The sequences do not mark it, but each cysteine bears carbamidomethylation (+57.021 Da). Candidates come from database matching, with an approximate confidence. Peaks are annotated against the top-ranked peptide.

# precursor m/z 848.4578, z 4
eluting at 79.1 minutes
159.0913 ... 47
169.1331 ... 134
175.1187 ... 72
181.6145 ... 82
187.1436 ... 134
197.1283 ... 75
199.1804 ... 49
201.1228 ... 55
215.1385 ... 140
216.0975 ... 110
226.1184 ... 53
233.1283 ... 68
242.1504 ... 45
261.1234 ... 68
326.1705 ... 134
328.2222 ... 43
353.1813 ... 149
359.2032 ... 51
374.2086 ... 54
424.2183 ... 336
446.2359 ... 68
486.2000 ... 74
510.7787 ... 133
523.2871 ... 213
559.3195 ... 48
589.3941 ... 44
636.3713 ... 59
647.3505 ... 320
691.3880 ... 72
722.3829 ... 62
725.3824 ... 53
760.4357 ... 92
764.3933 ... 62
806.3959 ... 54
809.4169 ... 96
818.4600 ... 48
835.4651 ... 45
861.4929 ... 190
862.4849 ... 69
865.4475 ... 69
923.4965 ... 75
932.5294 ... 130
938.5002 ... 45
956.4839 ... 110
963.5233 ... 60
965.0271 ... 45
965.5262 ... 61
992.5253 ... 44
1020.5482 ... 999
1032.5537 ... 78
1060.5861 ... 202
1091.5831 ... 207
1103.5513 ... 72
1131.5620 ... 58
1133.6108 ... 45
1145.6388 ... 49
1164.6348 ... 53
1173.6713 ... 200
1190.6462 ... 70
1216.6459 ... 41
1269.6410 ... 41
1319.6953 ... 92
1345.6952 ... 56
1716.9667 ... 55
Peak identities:
* 175.12 = y1 +R
* 647.35 = y5
* 760.44 = y6 +L
* 923.50 = y7 +Y
* 1020.55 = y8 +P
* 510.78 = y8++
* 1091.58 = y9 +A
* 1190.65 = y10 +V
* 1319.70 = y11 +E
* 215.14 = b2 +TL
* 328.22 = b3 +L
* 938.50 = b17++
* 197.13 = b2-H2O
* 725.38 = b7-H2O
* 187.14 = a2
* 326.17 = internal PVE
* 374.21 = internal PYL
* 486.20 = internal CPVE
Match: TLLENTAITIGRLGYVCPVEVAPYLPEFVR, probability 90%
Mods: only the fixed ones
Elemental formula: C156H248N38O44S
Mass error: -1.1 ppm
Explained intensity: 42%
Cleavages seen: 11 of 29
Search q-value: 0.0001
Protein match: Transportin-1 (Tnpo, Q86PD5)
Residues: 769-798
Organism: Drosophila melanogaster
Residues the ladder does not order: T1-L2, E4-C17, P18-V19, P26-V29

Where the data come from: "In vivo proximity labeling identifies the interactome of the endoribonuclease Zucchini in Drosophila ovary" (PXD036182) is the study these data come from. The material is from Drosophila melanogaster. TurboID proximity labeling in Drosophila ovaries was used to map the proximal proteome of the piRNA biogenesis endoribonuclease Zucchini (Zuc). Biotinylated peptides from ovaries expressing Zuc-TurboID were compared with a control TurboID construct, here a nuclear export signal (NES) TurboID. Recorded for this sample: material: ovary; genotype: transgenic Zucchini-TurboID; treatment: bait: Zucchini-TurboID; extract: streptavidin-enriched biotinylated peptides. The protein sample was treated with trypsin for digestion. Fragmentation by HCD; spectra measured on Orbitrap Eclipse.